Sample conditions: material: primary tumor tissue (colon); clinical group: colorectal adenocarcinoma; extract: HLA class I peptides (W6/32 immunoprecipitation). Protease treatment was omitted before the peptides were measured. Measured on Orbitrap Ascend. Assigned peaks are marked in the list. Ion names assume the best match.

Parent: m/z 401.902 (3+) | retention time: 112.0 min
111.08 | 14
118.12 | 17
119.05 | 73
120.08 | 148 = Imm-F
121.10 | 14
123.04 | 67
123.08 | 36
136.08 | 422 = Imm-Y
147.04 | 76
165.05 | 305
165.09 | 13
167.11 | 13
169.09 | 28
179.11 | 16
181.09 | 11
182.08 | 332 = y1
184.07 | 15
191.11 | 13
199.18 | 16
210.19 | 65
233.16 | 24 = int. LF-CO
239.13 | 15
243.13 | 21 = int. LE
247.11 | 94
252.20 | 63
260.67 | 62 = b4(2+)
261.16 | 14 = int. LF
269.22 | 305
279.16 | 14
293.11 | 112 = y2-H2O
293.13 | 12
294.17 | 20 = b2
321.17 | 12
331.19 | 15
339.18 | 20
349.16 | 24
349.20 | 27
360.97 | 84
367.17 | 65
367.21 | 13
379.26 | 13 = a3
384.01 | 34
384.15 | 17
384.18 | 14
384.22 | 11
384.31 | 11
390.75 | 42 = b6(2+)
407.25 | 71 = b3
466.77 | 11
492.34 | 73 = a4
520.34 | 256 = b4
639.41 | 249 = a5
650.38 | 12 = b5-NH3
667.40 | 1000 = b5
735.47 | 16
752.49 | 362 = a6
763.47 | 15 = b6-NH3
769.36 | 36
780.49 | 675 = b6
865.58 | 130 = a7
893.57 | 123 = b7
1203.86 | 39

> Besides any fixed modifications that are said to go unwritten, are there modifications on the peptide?
Negative.

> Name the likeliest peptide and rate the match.
RHLLFLLEY (99%)

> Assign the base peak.
The ion observed at m/z 667.40 is b5. It represents the first 5 residues (RHLLF), charge 1+.